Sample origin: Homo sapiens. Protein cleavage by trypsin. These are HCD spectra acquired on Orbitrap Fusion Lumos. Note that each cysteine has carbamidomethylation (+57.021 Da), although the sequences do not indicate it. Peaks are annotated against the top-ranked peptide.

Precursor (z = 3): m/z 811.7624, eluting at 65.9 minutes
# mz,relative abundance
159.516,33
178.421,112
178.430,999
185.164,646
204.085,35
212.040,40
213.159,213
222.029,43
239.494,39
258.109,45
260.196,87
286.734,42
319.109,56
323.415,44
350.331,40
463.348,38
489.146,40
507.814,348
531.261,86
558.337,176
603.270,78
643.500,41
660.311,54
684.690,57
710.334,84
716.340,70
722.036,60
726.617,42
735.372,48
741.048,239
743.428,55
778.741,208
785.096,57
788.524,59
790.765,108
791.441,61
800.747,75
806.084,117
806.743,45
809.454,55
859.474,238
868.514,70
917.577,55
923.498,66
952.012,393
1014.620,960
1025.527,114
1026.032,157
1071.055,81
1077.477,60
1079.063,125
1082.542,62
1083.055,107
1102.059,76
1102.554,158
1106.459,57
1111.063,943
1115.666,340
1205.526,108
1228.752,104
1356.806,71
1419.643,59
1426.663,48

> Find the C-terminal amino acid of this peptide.
It is lysine (K).

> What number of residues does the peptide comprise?
It has 22 residues.

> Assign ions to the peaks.
260.20 is y2 +LK | 788.52 is y7 | 1014.62 is y9 +PE | 507.81 is y9++ | 1115.67 is y10 +T | 558.34 is y10++ | 1228.75 is y11 +L | 1356.81 is y12 +Q | 743.43 is y13++ +E | 859.47 is y15++ +TM | 923.50 is y16++ +Q | 952.01 is y17++ +G | 1025.53 is y18++ +M(+15.99) | 1082.54 is y19++ +N | 722.04 is y19+++ | 1111.06 is y20++ +G | 741.05 is y20+++ | 778.74 is y21+++ +I | 213.16 is b2 +VI | 531.26 is b5 +GNM(+15.99) | 716.34 is b7 +GQ | 1077.48 is b10 +TME | 1205.53 is b11 +Q | 1079.06 is y20-CH4SO++ | 1102.06 is y20-H2O++ | 1102.55 is y20-NH3++ | 185.16 is a2 | 806.08 is precursor-NH3+++ | 258.11 is EQ internal | 319.11 is GNM(+15.99) internal | 1026.03 is y18++ iso1

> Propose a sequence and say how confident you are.
1. VIGNM(+15.99)GQTMEQLTPELKSSILK | high